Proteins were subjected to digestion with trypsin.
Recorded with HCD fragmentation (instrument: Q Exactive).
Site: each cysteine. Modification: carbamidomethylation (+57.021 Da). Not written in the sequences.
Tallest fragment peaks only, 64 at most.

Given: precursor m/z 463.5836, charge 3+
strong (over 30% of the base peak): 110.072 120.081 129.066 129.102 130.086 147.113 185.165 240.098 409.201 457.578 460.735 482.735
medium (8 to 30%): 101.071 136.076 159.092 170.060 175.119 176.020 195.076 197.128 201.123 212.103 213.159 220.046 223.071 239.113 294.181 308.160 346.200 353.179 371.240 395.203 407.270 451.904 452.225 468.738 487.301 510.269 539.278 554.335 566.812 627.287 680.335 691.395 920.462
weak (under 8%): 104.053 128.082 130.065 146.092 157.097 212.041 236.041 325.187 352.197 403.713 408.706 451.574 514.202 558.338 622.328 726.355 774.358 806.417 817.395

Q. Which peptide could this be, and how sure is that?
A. QQLVNDHFLFK, probability 0.99

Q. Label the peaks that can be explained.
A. 147.11 -> y(1), 294.18 -> y(2), 554.34 -> y(4), 691.40 -> y(5), 346.20 -> y(5)^2, 806.42 -> y(6), 403.71 -> y(6)^2, 920.46 -> y(7), 460.74 -> y(7)^2, 510.27 -> y(8)^2, 566.81 -> y(9)^2, 129.10 -> y(1)-18, 130.09 -> y(1)-17, 395.20 -> y(6)-17^2, 452.23 -> y(7)-17^2, 622.33 -> y(10)-17^2, 239.11 -> b(2)-18, 240.10 -> b(2)-17, 352.20 -> b(3)-18, 353.18 -> b(3)-17, 680.34 -> b(6)-18, 817.40 -> b(7)-18, 409.20 -> b(7)-18^2, 482.74 -> b(8)-18^2, 539.28 -> b(9)-18^2, 101.07 -> a(1), 457.58 -> p-18^3, 185.17 -> internal LV-28, 213.16 -> internal LV, 514.20 -> internal NDHF, 110.07 -> Imm-H, 120.08 -> Imm-F

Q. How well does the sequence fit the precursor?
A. The calculated m/z is 463.5822, so the error is +3.0 ppm.

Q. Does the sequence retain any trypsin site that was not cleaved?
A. Count: 0.